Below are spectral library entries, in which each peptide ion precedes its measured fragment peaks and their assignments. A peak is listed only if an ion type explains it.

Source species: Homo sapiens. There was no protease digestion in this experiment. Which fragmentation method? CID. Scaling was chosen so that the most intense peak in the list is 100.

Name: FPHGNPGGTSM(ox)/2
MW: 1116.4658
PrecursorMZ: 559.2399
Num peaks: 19
166.0529 15 y1
253.0847 39 y2
309.1295 38 HGN internal
354.1304 10 y3
382.1872 15 b3
393.1435 33 y4-18
428.1741 100 y9-18^2
433.1974 12 b9^2
467.7094 24 b10-18^2
527.2417 27 parent-64^2
536.2247 59 b5-17
565.2301 83 y6
690.2939 15 b7-17
707.3245 29 b7
718.2832 10 y8-18
764.3480 36 b8
865.3931 93 b9
934.4165 35 b10-18
952.4268 97 b10
Est. probability: 99%

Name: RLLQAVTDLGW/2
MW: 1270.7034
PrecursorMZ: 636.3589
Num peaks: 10
205.0965 26 y1
262.1178 13 y2
375.2026 9 y3
591.2750 62 y5
681.4385 83 b6
761.3852 10 y7
782.4874 15 b7
897.5133 25 b8
1010.5973 99 b9
1067.6174 100 b10
Est. probability: 99%